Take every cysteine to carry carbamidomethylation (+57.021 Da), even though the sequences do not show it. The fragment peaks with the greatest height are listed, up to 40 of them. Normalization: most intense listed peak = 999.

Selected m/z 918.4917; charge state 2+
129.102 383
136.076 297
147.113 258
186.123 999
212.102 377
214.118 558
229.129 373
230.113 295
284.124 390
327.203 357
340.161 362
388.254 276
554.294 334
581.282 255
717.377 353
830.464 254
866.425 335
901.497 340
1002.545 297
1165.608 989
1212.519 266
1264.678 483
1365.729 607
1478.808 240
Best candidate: AGTQLTVYTALEAEQLK
Estimated confidence: 99%
Modified residues: none
Elemental formula: C81H134N20O28
Precursor mass error: +0.7 ppm
Bonds covered: 11 of 16
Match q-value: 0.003
Observed mass: 1834.969 Da
Peak identities:
129.102 383 y1-H2O
136.076 297 imm. Y
147.113 258 y1
186.123 999 unknown
212.102 377 b3-H2O
214.118 558 unknown
229.129 373 unknown
230.113 295 b3
284.124 390 unknown
327.203 357 unknown
340.161 362 b4-H2O
388.254 276 y3
554.294 334 b6-H2O
581.282 255 unknown
717.377 353 y6
830.464 254 y7
866.425 335 unknown
901.497 340 y8
1002.545 297 y9
1165.608 989 y10
1212.519 266 unknown
1264.678 483 y11
1365.729 607 y12
1478.808 240 y13

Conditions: Recorded for this sample: material: biological traces on historical clothing; extract: SDS-PAGE single band, trypsin digest. Digestion of the proteins employed trypsin. The measurements were made on Orbitrap Astral.